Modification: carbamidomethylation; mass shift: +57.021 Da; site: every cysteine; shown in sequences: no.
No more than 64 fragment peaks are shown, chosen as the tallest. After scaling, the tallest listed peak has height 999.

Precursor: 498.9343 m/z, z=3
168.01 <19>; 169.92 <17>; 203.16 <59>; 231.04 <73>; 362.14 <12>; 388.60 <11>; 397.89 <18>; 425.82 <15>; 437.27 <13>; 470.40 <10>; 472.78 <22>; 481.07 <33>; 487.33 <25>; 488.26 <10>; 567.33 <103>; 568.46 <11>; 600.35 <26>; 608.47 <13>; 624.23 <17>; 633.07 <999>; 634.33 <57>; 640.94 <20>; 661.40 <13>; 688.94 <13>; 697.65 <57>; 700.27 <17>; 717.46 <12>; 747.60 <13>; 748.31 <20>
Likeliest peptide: TEME[+14.0157]NEFVLIKK - low, 60%; else TEMENE[+14.0157]FVLIKK - very low, 25%
The site of the modification is ambiguous.
Neutral mass: 1493.781 Da
Peak annotations for the first candidate:
168.01 <19> unassigned; 169.92 <17> unassigned; 203.16 <59> a(2); 231.04 <73> b(2); 362.14 <12> unassigned; 388.60 <11> unassigned; 397.89 <18> unassigned; 425.82 <15> unassigned; 437.27 <13> unassigned; 470.40 <10> unassigned; 472.78 <22> unassigned; 481.07 <33> unassigned; 487.33 <25> unassigned; 488.26 <10> unassigned; 567.33 <103> y(9)^2; 568.46 <11> unassigned; 600.35 <26> y(5); 608.47 <13> unassigned; 624.23 <17> unassigned; 633.07 <999> y(10)^2; 634.33 <57> unassigned; 640.94 <20> unassigned; 661.40 <13> unassigned; 688.94 <13> unassigned; 697.65 <57> y(11)^2; 700.27 <17> unassigned; 717.46 <12> unassigned; 747.60 <13> unassigned; 748.31 <20> b(6)

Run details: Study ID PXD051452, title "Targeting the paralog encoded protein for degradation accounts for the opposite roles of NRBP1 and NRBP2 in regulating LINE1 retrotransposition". This one is from Homo sapiens. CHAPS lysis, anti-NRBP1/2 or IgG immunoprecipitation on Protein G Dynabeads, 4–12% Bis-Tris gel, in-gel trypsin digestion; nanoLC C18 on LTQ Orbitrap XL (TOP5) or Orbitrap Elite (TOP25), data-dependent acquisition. Sample conditions: strain: MCF-7; material: cells; extract: immunoprecipitate, in-gel trypsin digest. Peptides were produced with trypsin as the protease. Fragments were measured at unit resolution, so match them within 0.5 m/z.